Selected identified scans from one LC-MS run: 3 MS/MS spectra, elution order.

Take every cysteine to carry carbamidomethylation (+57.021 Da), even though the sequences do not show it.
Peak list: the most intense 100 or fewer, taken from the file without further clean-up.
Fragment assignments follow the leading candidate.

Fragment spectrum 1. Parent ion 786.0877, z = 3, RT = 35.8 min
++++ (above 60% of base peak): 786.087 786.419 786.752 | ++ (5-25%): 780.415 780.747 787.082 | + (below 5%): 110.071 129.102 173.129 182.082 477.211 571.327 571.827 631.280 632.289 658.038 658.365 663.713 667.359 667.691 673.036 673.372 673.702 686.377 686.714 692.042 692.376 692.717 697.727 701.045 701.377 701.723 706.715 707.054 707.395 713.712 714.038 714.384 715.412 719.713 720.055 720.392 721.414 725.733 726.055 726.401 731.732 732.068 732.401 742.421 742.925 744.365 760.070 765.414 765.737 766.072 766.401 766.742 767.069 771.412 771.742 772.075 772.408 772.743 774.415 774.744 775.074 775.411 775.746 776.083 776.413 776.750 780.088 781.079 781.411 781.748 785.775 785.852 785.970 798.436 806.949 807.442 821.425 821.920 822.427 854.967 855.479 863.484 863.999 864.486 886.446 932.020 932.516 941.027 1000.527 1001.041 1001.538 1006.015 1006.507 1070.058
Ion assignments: 110.071 imm H, 173.129 a(2), 182.082 y(1), 477.211 y(4), 571.327 b(10)(2+), 571.827 b(10)(2+) M+1, 631.280 y(6), 632.289 y(6) M+1, 715.412 b(6), 742.421 b(13)(2+), 742.925 b(13)(2+) M+1, 744.365 y(7), 780.088 parent-H2O(3+), 780.415 parent-NH3(3+), 780.747 parent-NH3(3+) M+1, 781.079 parent-NH3(3+) M+2, 781.411 parent-NH3(3+) M+3, 786.087 parent(3+), 786.419 parent(3+) M+1, 786.752 parent(3+) M+2, 787.082 parent(3+) M+3, 798.436 b(14)-NH3(2+), 806.949 b(14)(2+), 821.425 y(15)(2+), 821.920 y(15)(2+) M+1, 822.427 y(15)(2+) M+2, 854.967 b(15)-NH3(2+), 863.484 b(15)(2+), 932.020 b(17)-NH3(2+), 932.516 b(17)-NH3(2+) M+1, 1000.527 b(18)-NH3(2+), 1006.015 y(18)-NH3(2+), 1070.058 y(19)-NH3(2+)
Peptide matches: {"SLKTREGNVRVSRELPGHTGY": 0.90}

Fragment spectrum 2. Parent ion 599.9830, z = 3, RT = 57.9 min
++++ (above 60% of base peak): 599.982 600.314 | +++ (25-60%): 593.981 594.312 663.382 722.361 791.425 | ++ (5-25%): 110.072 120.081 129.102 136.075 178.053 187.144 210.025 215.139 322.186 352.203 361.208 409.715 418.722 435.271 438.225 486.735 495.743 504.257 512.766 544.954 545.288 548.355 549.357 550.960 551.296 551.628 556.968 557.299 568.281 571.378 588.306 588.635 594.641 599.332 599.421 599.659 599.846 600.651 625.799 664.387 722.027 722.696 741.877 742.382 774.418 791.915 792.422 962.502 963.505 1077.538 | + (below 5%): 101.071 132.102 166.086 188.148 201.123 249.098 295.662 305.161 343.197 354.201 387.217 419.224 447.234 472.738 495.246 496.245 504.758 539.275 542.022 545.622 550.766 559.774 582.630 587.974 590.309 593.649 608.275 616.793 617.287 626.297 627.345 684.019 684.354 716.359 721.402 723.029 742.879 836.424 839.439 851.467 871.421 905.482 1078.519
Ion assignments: 101.071 imm Q, 110.072 imm H, 120.081 imm F, 166.086 y(1), 249.098 b(2)-H2O, 295.662 b(5)-H2O(2+), 305.161 y(2)-NH3, 322.186 y(2), 352.203 b(6)-H2O(2+), 361.208 b(6)(2+), 387.217 y(6)-H2O(2+), 409.715 b(7)-H2O(2+), 418.722 b(7)(2+), 419.224 b(7)(2+) M+1, 435.271 y(3), 438.225 b(8)-H2O(2+), 447.234 b(8)(2+), 495.246 b(9)-H2O(2+), 495.743 b(9)-NH3(2+), 496.245 b(9)-NH3(2+) M+1, 504.257 b(9)(2+), 504.758 b(9)(2+) M+1, 539.275 y(9)(2+), 548.355 y(4), 549.357 y(4) M+1, 556.968 y(14)(3+), 557.299 y(14)(3+) M+1, 559.774 b(10)-NH3(2+), 568.281 b(10)(2+), 590.309 b(5)-H2O, 593.981 parent-H2O(3+), 594.312 parent-NH3(3+), 594.641 parent-NH3(3+) M+1, 599.982 parent(3+), 600.314 parent(3+) M+1, 600.651 parent(3+) M+2, 616.793 b(11)-H2O(2+), 617.287 b(11)-NH3(2+), 625.799 b(11)(2+), 626.297 b(11)(2+) M+1, 663.382 y(5), 664.387 y(5) M+1, 721.402 b(6), 774.418 y(6)-NH3, 836.424 b(7), 905.482 y(7), 962.502 y(8), 963.505 y(8) M+1, 1077.538 y(9)
Peptide matches: {"EHRGKLDGNQDLIRF": 0.99}

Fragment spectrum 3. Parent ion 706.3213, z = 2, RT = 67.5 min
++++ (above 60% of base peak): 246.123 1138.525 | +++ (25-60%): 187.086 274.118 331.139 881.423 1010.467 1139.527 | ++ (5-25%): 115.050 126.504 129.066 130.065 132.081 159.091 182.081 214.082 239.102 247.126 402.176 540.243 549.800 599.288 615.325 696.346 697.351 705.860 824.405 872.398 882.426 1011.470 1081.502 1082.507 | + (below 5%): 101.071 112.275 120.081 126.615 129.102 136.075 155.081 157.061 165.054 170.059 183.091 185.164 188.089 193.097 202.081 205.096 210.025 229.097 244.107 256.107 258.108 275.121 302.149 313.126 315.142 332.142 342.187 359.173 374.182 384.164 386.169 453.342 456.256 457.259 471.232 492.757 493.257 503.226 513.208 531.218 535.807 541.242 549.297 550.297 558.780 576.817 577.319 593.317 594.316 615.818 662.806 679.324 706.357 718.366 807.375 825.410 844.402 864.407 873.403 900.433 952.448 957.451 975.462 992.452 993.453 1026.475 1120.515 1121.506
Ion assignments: 101.071 imm Q, 120.081 imm F, 129.066 internal-GA, 136.075 imm Y, 155.081 internal-PG, 159.091 imm W, 182.081 y(1), 205.096 internal-GF, 239.102 y(2), 244.107 internal-WG, 246.123 a(2), 247.126 a(2) M+1, 256.107 b(2)-H2O, 258.108 internal-GAE, 274.118 b(2), 275.121 b(2) M+1, 302.149 internal-PGF, 313.126 b(3)-H2O, 315.142 internal-WGA, 331.139 b(3), 332.142 b(3) M+1, 342.187 internal-GQR, 359.173 internal-PGFG, 374.182 a(4), 384.164 b(4)-H2O, 386.169 y(3), 402.176 b(4), 471.232 internal-EGQR, 503.226 a(5), 513.208 b(5)-H2O, 531.218 b(5), 540.243 y(5), 541.242 y(5) M+1, 662.806 y(12)(2+), 679.324 y(6)-NH3, 696.346 y(6), 697.351 y(6) M+1, 807.375 y(7)-NH3, 824.405 y(7), 825.410 y(7) M+1, 844.402 a(8), 872.398 b(8), 873.403 b(8) M+1, 881.423 y(8), 882.426 y(8) M+1, 992.452 y(9)-H2O, 993.453 y(9)-H2O M+1, 1010.467 y(9), 1011.470 y(9) M+1, 1026.475 b(10), 1081.502 y(10), 1082.507 y(10) M+1, 1120.515 y(11)-H2O, 1121.506 y(11)-NH3, 1138.525 y(11), 1139.527 y(11) M+1
Peptide matches: {"SWGAEGQRPGFGY": 0.99}

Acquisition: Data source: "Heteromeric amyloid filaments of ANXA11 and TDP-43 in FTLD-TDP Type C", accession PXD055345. Sample organism: Homo sapiens. The sample: material: prefrontal cortex, sarkosyl-insoluble filament extract; clinical group: FTLD-TDP type C; extract: sarkosyl-insoluble, chymotrypsin digest; fraction: 4. The digesting enzyme was chymotrypsin. For these measurements the instrument was Q Exactive Plus and fragmentation was done by HCD.